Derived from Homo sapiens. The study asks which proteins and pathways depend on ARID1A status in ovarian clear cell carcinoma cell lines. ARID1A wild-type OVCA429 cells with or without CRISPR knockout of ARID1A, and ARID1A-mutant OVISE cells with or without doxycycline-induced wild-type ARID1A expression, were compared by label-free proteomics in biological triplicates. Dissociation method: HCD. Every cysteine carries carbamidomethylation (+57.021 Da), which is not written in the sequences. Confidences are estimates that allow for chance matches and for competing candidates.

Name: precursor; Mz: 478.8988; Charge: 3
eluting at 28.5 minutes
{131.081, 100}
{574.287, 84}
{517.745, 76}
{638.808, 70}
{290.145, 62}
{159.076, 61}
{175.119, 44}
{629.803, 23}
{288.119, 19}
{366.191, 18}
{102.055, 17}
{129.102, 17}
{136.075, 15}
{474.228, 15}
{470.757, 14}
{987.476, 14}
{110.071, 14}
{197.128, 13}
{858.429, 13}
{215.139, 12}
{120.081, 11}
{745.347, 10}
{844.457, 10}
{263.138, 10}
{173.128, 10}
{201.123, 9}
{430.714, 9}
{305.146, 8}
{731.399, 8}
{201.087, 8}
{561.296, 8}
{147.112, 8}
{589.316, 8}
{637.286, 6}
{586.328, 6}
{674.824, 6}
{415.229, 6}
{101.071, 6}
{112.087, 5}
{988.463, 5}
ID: SAELSSEGIRDDR
Match confidence: 0.99
Mods: none; Formula: C56H95N19O25; Mass error: -0.1 ppm; Backbone bonds with an ion: 8 of 12; Measured neutral mass: 1433.675 Da
Assigned peaks:
ion	m/z
a2	131.081
y10++	574.287
y9++	517.745
y11++	638.808
y2	290.145
b2	159.076
y1	175.119
y11-H2O++	629.803
b3	288.119
y6++	366.191
E immonium	102.055
y8++	474.228
internal-LS-CO	173.128
internal-LS	201.123
y7++	430.714
internal-AE	201.087
R-NH3 immonium	112.087